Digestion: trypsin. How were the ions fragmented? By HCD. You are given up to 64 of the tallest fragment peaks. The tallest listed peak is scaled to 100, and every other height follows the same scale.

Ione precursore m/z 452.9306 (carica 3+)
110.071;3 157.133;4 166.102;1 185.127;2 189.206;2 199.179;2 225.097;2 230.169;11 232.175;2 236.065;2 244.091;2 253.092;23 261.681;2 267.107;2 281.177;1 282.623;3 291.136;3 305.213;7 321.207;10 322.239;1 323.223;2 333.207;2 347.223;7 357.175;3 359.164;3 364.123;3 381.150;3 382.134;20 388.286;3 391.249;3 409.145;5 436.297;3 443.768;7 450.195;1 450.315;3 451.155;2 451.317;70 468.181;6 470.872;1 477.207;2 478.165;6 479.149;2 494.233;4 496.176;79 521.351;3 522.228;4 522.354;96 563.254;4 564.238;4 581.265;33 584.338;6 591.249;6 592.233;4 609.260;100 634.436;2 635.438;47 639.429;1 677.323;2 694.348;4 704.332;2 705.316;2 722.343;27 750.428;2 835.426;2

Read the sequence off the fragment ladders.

The precursor has m/z 452.9306 and charge 3+, which gives a neutral mass of 1355.770 Da.

For the y series, read from the C-terminus and start from water plus a proton (19.018):
y1 451.317: +432.299 = K(+304.21)
y2 522.354: +71.037 = A
y3 635.438: +113.084 = L/I
Delta mass, final y ion to intact peptide (MH+): 721.34 = a gap, not read here

b series | from N-terminus | start H+ (1.007):
b2 253.092: +252.085 = a mass that would fit D + H
b3 382.134: +129.042 = E
b4 496.176: +114.042 = N
b5 609.260: +113.084 = L/I
b6 722.343: +113.083 = L/I
b7 835.426: +113.083 = L/I
Taking water and the last b ion from MH+ leaves 503.34 = a mass that would fit A + K(+304.21)

Sequence with mass gaps: (252.085 Da)ENLLLAK(+304.21). I and L are not distinguished.

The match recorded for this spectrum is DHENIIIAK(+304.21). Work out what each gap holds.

252.085 = DH (calculated 252.086)
Its calculated mass is 1355.773 Da, and the precursor gives 1355.770.

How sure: 99%
Peak labels:
451.317  y1+
522.354  y2+
261.681  y2++
635.438  y3+
253.092  b2+
382.134  b3+
496.176  b4+
609.260  b5+
722.343  b6+
835.426  b7+
364.123  b3-H2O+
478.165  b4-H2O+
479.149  b4-NH3+
591.249  b5-H2O+
592.233  b5-NH3+
704.332  b6-H2O+
705.316  b6-NH3+
225.097  a2+
468.181  a4+
581.265  a5+
694.348  a6+
157.133  int IA-CO
185.127  int IA
244.091  int EN
267.107  int HE
357.175  int ENI
381.150  int HEN
494.233  int HENI
110.071  immonium H
305.213  cleaved tag